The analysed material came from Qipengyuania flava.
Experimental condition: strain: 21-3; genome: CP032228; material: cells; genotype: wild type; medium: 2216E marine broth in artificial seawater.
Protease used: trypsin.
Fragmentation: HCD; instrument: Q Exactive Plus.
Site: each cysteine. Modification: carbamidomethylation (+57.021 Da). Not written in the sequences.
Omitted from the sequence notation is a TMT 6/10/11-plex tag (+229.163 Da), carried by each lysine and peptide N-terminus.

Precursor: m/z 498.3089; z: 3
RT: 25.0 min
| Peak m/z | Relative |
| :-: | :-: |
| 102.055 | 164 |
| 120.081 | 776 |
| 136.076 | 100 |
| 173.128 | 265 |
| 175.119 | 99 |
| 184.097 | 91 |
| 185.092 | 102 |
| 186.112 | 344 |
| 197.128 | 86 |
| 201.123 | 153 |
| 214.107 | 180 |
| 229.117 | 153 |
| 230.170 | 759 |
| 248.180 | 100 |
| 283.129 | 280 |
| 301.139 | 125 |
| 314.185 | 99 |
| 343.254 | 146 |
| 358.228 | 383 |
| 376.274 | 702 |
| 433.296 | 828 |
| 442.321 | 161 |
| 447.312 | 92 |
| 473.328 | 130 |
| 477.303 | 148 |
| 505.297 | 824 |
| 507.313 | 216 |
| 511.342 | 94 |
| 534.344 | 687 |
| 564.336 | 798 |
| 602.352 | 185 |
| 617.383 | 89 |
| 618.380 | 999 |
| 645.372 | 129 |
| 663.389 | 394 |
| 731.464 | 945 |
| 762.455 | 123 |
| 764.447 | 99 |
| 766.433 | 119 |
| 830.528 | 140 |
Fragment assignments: 102.06 = Imm-E, 120.08 = Imm-F, 201.12 = internal VE-CO, 229.12 = internal VE, 230.17 = tag ion, 358.23 = b1, 376.27 = y1, 433.30 = y2, 477.30 = a2, 505.30 = b2, 534.34 = y3, 618.38 = b3, 645.37 = y4-H2O, 663.39 = y4, 731.46 = b4, 762.46 = y5, 830.53 = b5
What it could be:
1. QFLLVETGK (99%)
Formula: C64[13C]8H119N13[15N]2O18; Monoisotopic mass: 1491.9067 Da; Backbone bonds with an ion: 8 of 8; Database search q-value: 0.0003; From protein: ATP-binding protein (D0Y83_00160, A0A5P6N7F3); Species: Qipengyuania flava; Precursor neutral mass: 1491.905 Da